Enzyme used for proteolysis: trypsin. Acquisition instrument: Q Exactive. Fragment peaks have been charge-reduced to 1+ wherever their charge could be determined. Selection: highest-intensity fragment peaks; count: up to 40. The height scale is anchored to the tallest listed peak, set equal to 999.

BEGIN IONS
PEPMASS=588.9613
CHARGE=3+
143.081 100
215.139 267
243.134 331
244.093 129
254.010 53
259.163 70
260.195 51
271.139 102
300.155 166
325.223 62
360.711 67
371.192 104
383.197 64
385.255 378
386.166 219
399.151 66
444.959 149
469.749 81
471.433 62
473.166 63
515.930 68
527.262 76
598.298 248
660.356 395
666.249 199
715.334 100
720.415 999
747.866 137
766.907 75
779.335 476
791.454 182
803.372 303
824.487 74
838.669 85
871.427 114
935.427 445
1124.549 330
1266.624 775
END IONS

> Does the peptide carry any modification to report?
Yes, as follows: oxidation on M10.

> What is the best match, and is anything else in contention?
{"AAQDIAAADM[Oxidation]APTHPIR": 0.99}

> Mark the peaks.
143.081 b_2, 244.093 internal-QD, 271.139 b_3, 300.155 internal-DIA, 360.711 y_6²⁺, 371.192 internal-DIAA, 385.255 y_3, 386.166 b_4, 469.749 y_8²⁺, 527.262 y_9²⁺, 598.298 y_11²⁺, 720.415 y_6, 747.866 y_14²⁺, 791.454 y_7, 1124.549 y_10, 1266.624 y_12

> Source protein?
14-3-3-like protein G-BOX factor 14 lambda (GRF6, P48349), residues 160 to 176.

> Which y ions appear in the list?
y3, y6, y7, y8, y9, y10, y11, y12 and y14.

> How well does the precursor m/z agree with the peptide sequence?
Calculation gives m/z 588.9614, hence an error of -0.2 ppm.

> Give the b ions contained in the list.
b2, b3 and b4.